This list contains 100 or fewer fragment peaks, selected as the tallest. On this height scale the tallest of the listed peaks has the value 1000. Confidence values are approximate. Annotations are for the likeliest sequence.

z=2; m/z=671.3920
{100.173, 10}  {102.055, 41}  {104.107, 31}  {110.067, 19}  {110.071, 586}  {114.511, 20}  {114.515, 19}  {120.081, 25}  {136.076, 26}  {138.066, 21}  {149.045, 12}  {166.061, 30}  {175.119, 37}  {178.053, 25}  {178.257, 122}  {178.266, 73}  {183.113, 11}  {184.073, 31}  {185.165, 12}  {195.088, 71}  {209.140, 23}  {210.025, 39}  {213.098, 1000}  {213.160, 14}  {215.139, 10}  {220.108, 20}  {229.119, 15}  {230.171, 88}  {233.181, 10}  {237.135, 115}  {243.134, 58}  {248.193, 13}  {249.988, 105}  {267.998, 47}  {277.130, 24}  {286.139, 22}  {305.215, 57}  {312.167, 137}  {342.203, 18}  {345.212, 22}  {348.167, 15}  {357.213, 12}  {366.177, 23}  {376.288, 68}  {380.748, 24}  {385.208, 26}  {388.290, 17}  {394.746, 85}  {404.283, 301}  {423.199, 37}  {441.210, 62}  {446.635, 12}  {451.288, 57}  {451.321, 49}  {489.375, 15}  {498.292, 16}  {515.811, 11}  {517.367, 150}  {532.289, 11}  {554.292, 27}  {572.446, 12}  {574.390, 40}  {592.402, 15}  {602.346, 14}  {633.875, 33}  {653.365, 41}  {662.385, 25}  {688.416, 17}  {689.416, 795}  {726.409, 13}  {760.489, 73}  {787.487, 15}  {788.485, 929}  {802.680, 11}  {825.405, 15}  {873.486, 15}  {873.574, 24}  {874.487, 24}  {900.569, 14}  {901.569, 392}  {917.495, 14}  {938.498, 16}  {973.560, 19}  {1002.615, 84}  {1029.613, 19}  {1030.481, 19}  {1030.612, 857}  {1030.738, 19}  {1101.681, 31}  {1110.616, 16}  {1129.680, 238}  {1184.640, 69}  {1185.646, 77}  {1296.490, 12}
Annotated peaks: 102.055 immonium E; 110.071 immonium H; 185.165 VI-28 internal; 195.088 y2-18; 209.140 VH-28 internal; 213.098 y2; 213.160 VI internal; 215.139 IE-28 internal; 229.119 EV internal; 237.135 VH internal; 243.134 IE internal; 286.139 LGD internal; 305.215 whole tag; 312.167 y3; 342.203 VIE internal; 348.167 EVH-18 internal; 366.177 EVH internal; 376.288 a1; 385.208 LGDV internal; 404.283 b1; 423.199 y4-18; 441.210 y4; 489.375 a2; 517.367 b2; 554.292 y5; 574.390 b3; 633.875 b9^2+; 653.365 y6; 662.385 precursor-18^2+; 689.416 b4; 760.489 a5; 788.485 b5; 825.405 y8; 873.574 a6; 901.569 b6; 938.498 y9; 1002.615 a7; 1030.612 b7; 1101.681 a8; 1129.680 b8
Suggested sequence: [TMTpro]-VLGDVIEVHG
Match probability: 99%
Modifications: a TMTpro tag on the N-terminus
Bonds covered: 9 of 9
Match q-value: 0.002
Source protein: Alpha-crystallin B chain (Cryab, P23927)
Species: Mus musculus
Measured neutral mass: 1340.769 Da
Specificity: one end was not made by the enzyme
Residues the ladder does not order: none

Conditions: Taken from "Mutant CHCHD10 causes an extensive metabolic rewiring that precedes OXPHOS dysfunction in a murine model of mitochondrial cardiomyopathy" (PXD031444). Species sampled: Mus musculus. Recorded for this sample: material: heart. Proteins were digested with trypsin. Note that the data were acquired on Orbitrap Fusion Lumos with HCD fragmentation.